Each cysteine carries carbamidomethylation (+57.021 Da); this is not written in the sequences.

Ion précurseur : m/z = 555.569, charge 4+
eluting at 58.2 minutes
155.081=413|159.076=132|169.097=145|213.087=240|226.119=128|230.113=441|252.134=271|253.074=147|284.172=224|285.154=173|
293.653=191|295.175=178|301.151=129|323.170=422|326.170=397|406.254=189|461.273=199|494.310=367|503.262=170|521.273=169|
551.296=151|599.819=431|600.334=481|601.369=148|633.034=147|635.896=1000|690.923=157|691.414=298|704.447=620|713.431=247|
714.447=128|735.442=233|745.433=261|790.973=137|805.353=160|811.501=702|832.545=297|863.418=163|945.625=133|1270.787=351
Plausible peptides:
  GPPAPTTQAQPDLIKPLPLHK	very high
Elemental formula: C102H167N27O28 | Share of listed intensity explained: 63% | Bonds covered: 11 of 20 | From protein: Integrator complex subunit 6 (INTS6, Q9UL03) | Protein positions: 681-701 | Organism: Homo sapiens | Neutral mass: 2218.247 Da | Order not shown by the fragments: G1-P2, P5-T6, T7-Q8, A9-Q10, P11-L13, P16-L17, P18-L19, H20-K21
Matched peaks: 155.081 (b2); 169.097 (int(PA)); 213.087 (int(PD)); 226.119 (int(QP)); 230.113 (int(TQ)); 252.134 (b3); 284.172 (y2); 295.175 (a4); 301.151 (int(TQA)); 323.170 (b4); 326.170 (int(PDL)); 494.310 (y4); 503.262 (b6-H2O); 521.273 (b6); 633.034 (y17^3); 635.896 (y11^2); 690.923 (y12-H2O^2); 691.414 (y12-NH3^2); 704.447 (y6); 735.442 (y13^2); 832.545 (y7); 945.625 (y8); 1270.787 (y11)

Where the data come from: The biological material was derived from Homo sapiens. Recorded for this sample: method: label-free. Proteins were digested with trypsin. The data were collected using HCD fragmentation.